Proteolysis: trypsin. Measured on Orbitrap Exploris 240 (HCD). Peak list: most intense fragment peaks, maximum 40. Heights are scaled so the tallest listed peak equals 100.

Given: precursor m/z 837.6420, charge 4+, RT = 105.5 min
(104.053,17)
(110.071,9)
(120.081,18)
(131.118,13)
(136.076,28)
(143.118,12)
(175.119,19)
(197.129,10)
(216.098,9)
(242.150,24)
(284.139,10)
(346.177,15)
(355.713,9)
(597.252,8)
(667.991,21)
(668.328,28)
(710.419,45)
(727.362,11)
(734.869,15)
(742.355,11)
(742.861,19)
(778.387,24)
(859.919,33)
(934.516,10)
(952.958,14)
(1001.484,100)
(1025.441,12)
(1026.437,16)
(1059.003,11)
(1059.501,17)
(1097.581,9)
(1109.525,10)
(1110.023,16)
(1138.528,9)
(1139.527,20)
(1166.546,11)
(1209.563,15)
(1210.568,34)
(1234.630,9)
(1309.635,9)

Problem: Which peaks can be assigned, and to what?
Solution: 175.119: y1 +R, 710.419: y6, 355.713: y6++, 934.516: y8 +SH, 1097.581: y9 +Y, 1234.630: y10 +H, 734.869: y12++ +AY, 778.387: y13++ +S, 859.919: y14++ +Y, 952.958: y15++ +W, 1001.484: y16++ +P, 667.991: y16+++, 1059.003: y17++ +D, 1109.525: y18++ +T, 1166.546: y19++ +N, 242.150: b2 +LQ, 727.362: b6, 597.252: b5-NH3, 216.098: int(NT), 284.139: int(PW), 104.053: immonium M, 110.071: immonium H, 136.076: immonium Y, 668.328: y16+++ isotope, 1059.501: y17++ isotope, 1110.023: y18++ isotope

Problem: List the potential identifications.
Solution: LQEENLSAMNTDPWYSAYHYSHPPLVER
P(correct): 0.99